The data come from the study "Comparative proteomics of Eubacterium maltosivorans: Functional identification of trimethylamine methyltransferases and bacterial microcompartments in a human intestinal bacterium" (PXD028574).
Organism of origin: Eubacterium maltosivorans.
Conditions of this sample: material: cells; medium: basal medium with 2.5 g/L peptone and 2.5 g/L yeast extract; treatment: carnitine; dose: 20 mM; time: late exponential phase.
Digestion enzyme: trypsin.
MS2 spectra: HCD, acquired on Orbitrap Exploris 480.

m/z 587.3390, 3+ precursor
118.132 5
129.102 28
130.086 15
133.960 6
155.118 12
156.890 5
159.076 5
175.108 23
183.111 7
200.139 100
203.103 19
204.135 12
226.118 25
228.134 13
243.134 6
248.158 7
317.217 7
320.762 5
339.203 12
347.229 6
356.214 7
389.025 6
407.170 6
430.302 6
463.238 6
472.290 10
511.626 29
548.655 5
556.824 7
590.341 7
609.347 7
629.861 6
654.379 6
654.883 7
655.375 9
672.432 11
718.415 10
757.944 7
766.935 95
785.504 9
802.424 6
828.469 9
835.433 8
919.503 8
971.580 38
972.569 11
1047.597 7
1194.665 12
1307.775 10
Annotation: 248.16 y2 +TK; 347.23 y3 +V; 590.34 y5 +DK; 919.50 y8 +DTI; 1047.60 y9 +K; 1194.67 y10 +F; 1307.78 y11 +I; 654.38 y11^2; 718.42 y12^2 +Q; 766.94 y13^2 +P; 511.63 y13^3; 228.13 b2 +NI; 129.10 y1-H2O; 130.09 y1-NH3; 757.94 y13-H2O^2; 200.14 a2; 226.12 PQ internal; 339.20 IPQ internal; 654.88 y11^2 iso1
Leading candidate: NIPQIFKDTIDKVTK 99%
Molecular formula: C80H134N20O24
Calculated mass: 1758.9880 Da
Precursor mass error: +4.1 ppm
Explained intensity: 59%
Bonds covered: 9 of 14
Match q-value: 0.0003
Source protein: Asp23/Gls24 family envelope stress response protein (CPZ25_015340, A0A4P9CAY8)
Protein positions: 99-113
Precursor neutral mass: 1758.995 Da
Stretches of unproven order: N1-I2, D8-I10, D11-K12, T14-K15